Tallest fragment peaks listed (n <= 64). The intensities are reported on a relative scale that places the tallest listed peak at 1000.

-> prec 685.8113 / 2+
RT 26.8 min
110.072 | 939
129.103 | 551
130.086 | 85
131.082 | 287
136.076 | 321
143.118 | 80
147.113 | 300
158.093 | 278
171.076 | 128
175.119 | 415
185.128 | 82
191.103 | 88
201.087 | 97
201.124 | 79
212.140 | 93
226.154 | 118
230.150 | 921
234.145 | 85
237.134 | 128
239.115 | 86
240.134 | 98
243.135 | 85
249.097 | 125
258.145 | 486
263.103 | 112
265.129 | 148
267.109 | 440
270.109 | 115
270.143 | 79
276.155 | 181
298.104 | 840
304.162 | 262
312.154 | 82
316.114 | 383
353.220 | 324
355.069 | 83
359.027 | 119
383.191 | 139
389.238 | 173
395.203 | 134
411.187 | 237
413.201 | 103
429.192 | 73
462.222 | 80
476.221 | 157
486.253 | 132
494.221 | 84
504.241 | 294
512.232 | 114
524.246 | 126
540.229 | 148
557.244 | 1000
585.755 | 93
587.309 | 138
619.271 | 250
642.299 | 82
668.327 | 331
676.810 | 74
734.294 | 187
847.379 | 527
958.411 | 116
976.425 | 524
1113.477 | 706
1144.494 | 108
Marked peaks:
  175.119 y1 +R
  304.162 y2 +E
  504.241 y4 +AE
  619.271 y5 +D
  734.294 y6 +D
  847.379 y7 +L
  976.425 y8 +E
  1113.477 y9 +H
  557.244 y9^2
  258.145 b2 +[Carbamidomethyl]-TV
  395.203 b3 +H
  524.246 b4 +E
  158.093 y1-17
  958.411 y8-18
  240.134 b2-18
  131.082 a1
  230.150 a2
  676.810 precursor-18^2
  201.087 internal AE
  237.134 internal VH
  239.115 internal HE-28
  243.135 internal EL
  249.097 internal HE-18
  267.109 internal HE
  298.104 internal DAE-18
  316.114 internal DAE
  110.072 immonium H
Best match: [Carbamidomethyl]-TVHELDDAEER [0.70]
Neutral mass: 1369.608 Da

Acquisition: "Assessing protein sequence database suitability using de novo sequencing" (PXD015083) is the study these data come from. Sample details: organism: Leucoraja erinacea (little skate); material: ampullae of Lorenzini hydrogel; extract: tryptic digest, MCX solid phase extraction. Protease: trypsin. The data were collected using HCD fragmentation.